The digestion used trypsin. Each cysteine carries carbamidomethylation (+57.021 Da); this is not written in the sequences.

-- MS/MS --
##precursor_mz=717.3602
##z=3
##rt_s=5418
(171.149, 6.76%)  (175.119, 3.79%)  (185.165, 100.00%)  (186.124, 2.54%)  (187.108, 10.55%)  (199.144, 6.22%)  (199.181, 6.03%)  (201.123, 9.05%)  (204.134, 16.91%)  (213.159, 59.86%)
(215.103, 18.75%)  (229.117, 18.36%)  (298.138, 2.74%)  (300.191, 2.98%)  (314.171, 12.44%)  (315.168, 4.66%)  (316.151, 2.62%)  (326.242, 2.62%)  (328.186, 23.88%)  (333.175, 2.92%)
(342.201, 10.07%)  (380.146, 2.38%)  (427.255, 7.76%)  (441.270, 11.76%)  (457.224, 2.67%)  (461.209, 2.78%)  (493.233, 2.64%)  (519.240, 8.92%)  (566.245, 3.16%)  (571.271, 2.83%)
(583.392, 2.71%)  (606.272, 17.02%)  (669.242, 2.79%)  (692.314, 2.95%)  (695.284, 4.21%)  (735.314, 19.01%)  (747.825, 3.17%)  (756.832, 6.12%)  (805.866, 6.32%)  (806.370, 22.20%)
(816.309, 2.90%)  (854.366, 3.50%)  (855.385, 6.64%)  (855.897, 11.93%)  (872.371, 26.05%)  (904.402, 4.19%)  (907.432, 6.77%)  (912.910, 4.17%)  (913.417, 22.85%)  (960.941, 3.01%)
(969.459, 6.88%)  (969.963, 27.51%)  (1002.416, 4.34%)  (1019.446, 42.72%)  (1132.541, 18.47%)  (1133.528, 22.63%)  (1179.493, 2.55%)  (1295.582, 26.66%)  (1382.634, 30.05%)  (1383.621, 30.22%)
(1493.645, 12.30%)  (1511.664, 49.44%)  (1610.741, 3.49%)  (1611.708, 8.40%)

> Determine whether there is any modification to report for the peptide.
No modifications to list.

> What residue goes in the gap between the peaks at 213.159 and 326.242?
The gap amounts to 113.083; the matching residue is leucine or isoleucine (L/I) at residue mass 113.084.

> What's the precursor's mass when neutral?
Result 2149.059 Da; calc: (m/z − 1.00728) × 3.

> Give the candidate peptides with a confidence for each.
VLLDVVESYLFHESGEEGK - very high, 99%

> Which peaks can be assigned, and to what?
204.134 y2+
333.175 y3+
519.240 y5+
606.272 y6+
735.314 y7+
872.371 y8+
1019.446 y9+
1132.541 y10+
1295.582 y11+
1382.634 y12+
1511.664 y13+
1610.741 y14+
805.866 y14++
912.910 y16++
969.459 y17++
213.159 b2+
326.242 b3+
441.270 b4+
186.124 y2-H2O+
187.108 y2-NH3+
315.168 y3-H2O+
316.151 y3-NH3+
854.366 y8-H2O+
1002.416 y9-NH3+
1493.645 y13-H2O+
747.825 y13-NH3++
904.402 y16-NH3++
960.941 y17-NH3++
185.165 a2+
171.149 internal VV-CO
199.144 internal VV
201.123 internal LD-CO
215.103 internal DV
229.117 internal LD
314.171 internal DVV
328.186 internal LDV
342.201 internal LLD
380.146 internal ESY
427.255 internal LDVV